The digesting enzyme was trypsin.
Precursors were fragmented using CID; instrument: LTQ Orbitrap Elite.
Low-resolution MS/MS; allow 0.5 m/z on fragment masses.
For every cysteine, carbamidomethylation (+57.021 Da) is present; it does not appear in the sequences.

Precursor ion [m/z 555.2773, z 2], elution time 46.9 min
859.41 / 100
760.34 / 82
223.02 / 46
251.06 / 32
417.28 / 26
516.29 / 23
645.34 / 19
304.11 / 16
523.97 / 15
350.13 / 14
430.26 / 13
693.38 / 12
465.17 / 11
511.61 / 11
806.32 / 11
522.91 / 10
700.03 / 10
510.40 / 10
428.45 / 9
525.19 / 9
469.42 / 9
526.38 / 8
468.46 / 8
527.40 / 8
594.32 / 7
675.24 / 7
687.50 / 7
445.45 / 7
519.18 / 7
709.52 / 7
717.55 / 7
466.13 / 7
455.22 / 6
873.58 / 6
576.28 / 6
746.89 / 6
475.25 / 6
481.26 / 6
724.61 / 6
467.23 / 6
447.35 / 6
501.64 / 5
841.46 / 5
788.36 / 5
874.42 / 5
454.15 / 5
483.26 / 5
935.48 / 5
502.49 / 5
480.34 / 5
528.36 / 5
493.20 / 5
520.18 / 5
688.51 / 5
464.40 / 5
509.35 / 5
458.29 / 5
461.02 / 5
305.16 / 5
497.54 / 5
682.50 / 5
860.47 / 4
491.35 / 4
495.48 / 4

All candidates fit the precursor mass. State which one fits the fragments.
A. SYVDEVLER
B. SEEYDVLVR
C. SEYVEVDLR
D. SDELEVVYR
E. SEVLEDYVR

Chosen: A (SYVDEVLER). b and y ions with a match: 15 for A, 4 for B, 4 for C, 4 for D and 3 for E.

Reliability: confident
Ions assigned: a2 (223.02), b2 (251.06), y2 (304.11), b3 (350.13), y3 (417.28), y7²⁺ (430.26), b4 (465.17), y4 (516.29), b5-H2O (576.28), b5 (594.32), y5 (645.34), b6-H2O (675.24), b6 (693.38), y6 (760.34), b7-H2O (788.36), b7 (806.32), y7-H2O (841.46), y7 (859.41), y7 isotope (860.47), b8 (935.48)